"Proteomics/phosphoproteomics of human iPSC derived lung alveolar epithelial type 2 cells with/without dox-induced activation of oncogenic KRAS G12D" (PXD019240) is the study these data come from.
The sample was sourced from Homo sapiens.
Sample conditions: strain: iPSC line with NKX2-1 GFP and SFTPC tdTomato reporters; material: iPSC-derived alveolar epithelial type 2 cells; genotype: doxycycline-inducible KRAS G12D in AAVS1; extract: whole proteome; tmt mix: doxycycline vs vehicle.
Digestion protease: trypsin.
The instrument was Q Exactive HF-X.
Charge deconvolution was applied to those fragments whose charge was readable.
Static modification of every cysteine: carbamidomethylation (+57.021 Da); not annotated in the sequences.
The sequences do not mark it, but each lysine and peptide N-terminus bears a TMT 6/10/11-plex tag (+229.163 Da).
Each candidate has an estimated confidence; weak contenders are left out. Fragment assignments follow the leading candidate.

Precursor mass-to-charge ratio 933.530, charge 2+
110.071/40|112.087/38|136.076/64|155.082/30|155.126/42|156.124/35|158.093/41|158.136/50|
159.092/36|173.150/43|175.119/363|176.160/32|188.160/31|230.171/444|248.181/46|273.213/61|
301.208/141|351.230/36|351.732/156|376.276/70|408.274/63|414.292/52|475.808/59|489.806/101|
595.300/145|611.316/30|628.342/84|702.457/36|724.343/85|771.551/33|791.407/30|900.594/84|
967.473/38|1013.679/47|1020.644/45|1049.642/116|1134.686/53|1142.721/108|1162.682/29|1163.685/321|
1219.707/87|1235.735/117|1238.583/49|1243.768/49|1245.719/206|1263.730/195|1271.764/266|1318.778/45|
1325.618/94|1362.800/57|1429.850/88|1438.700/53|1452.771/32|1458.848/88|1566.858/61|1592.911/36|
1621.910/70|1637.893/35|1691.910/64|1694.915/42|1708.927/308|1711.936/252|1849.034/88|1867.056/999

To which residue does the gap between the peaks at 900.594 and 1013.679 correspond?
The interval measures 113.085 and matches leucine or isoleucine (L/I), residue mass 113.084.

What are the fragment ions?
175.12: y1 | 595.30: y4 | 724.34: y5 | 1452.77: y9 | 301.21: b1 | 414.29: b2 | 771.55: b3 | 900.59: b4 | 1013.68: b5 | 1142.72: b6 | 1271.76: b7 | 158.09: y1-NH3 | 273.21: a1 | 1243.77: a7 | 112.09: Imm-R-NH3 | 136.08: Imm-Y | 159.09: Imm-W | 230.17: intact tag

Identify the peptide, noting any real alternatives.
AIKELEEWYAR
Estimated probability: 0.99
Other possibilities: none

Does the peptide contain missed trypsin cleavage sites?
1 skipped, after K3.

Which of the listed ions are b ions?
b1, b2, b3, b4, b5, b6 and b7.

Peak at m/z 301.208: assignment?
The annotation at m/z 301.208 is b1, which stands for the first residue (A), charge 1+.

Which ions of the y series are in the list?
y1, y4, y5 and y9.